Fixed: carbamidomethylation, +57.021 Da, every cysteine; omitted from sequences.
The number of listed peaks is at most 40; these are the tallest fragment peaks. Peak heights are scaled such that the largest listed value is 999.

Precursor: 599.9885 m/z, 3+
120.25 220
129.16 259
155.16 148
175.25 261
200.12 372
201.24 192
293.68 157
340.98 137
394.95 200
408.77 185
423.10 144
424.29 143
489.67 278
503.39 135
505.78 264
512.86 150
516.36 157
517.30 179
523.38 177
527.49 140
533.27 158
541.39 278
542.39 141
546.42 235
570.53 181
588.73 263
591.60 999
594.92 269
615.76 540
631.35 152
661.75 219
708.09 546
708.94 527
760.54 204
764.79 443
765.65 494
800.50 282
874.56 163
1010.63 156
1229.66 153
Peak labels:
175.25 y1
516.36 y4
631.35 y5
760.54 y6
1010.63 y8
505.78 y8^2
541.39 y9^2
708.09 y12^2
764.79 y13^2
129.16 b2
200.12 b3
570.53 b7
394.95 b9^2
120.25 imm F
Putative peptide: GAAALSVFAHLEDLVER [0.99]
PTMs: none; Formula: C80H128N22O25; Monoisotopic mass: 1796.9421 Da; Mass error: +0.9 ppm; Intensity explained: 36%; Neutral mass: 1796.944 Da; Residues the ladder does not order: G1-A2, S6-V7, H10-L11, L14-E16

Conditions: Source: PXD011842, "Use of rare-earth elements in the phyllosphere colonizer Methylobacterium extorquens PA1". The biological material was derived from Methylorubrum extorquens PA1. Sample details: strain: PA1; material: bacterial cells; setting: in planta (Arabidopsis thaliana phyllosphere). The protease here was trypsin. The measurements used Orbitrap Fusion as the mass spectrometer and HCD for fragmentation. Fragment masses are of low resolution, good to about 0.5 m/z.